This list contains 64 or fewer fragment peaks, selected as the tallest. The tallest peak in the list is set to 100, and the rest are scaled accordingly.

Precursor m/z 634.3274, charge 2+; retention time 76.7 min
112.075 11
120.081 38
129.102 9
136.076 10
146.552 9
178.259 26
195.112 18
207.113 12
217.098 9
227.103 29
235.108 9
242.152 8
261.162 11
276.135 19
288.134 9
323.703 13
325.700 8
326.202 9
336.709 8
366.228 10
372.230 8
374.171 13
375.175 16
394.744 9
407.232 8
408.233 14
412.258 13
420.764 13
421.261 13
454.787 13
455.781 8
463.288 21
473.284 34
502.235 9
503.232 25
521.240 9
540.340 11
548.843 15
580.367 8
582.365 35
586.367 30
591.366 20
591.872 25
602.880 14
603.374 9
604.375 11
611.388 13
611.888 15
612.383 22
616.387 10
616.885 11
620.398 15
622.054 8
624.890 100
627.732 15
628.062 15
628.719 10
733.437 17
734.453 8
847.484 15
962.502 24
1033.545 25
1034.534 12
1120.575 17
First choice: FSADNFIGIQR
Match probability: 99%
Monoisotopic mass: 1266.6357 Da
Precursor mass error: +3.6 ppm
Matched intensity: 25%
Cleavages seen: 7 of 10
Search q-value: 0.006
From protein: Cyclin-Y-like protein 1 (CCNYL1, Q8N7R7)
Precursor neutral mass: 1266.640 Da
Order not shown by the fragments: G8-R11
Peak identities:
473.284: y4
586.367: y5 +I
733.437: y6 +F
847.484: y7 +N
962.502: y8 +D
1033.545: y9 +A
1120.575: y10 +S
235.108: b2 +FS
217.098: b2-H2O
288.134: b3-H2O
207.113: a2
412.258: IGIQ internal
120.081: imm(F)

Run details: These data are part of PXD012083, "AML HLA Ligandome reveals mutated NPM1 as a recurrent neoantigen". The sample analysed here came from Homo sapiens. Protease digestion: not performed. Fragmentation | HCD.